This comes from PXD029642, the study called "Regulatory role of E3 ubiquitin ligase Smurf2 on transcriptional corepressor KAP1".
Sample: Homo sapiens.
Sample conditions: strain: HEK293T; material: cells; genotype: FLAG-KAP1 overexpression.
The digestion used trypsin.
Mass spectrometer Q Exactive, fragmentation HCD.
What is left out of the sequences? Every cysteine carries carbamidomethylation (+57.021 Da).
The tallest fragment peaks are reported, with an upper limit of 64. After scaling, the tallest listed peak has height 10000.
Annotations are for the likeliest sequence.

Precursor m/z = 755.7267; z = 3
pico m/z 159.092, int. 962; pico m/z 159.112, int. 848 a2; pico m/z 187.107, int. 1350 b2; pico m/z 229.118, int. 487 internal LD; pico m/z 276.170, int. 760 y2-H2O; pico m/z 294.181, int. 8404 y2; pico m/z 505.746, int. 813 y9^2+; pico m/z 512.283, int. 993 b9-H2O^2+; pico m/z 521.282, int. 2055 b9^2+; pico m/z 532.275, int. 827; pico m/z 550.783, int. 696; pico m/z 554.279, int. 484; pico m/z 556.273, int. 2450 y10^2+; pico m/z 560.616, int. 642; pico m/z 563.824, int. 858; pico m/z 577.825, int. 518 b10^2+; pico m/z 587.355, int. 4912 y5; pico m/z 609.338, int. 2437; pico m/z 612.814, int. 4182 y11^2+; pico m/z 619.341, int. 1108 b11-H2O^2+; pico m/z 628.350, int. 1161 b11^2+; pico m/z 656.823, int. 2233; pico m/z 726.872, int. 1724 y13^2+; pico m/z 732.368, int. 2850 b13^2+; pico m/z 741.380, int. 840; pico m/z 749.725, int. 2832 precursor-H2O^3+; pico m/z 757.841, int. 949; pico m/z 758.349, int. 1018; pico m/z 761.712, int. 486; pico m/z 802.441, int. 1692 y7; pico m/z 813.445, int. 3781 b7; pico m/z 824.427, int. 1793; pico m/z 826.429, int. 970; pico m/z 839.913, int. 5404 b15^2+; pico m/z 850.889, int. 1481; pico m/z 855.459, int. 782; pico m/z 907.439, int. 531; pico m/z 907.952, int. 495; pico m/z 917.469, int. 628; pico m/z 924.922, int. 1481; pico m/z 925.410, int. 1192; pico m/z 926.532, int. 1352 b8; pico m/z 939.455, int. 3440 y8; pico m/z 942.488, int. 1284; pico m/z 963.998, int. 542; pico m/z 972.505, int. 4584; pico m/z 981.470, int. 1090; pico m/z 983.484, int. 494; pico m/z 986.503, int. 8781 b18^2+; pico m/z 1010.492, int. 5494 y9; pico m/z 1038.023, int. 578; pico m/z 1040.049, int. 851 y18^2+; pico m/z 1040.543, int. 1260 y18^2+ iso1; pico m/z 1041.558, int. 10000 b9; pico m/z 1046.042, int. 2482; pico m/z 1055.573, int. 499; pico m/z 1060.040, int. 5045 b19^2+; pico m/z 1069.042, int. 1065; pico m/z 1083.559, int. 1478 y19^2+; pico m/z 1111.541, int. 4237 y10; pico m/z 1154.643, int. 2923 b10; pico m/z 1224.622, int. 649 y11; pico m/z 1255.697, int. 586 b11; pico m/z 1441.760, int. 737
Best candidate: VSLERLDLDLTADSQPPVFK plus a sodium ion in place of a proton (+21.982 Da), site not determined (confidence 0.90)
Protein match: Transcription intermediary factor 1-beta (TRIM28, Q13263); Observed mass: 2264.158 Da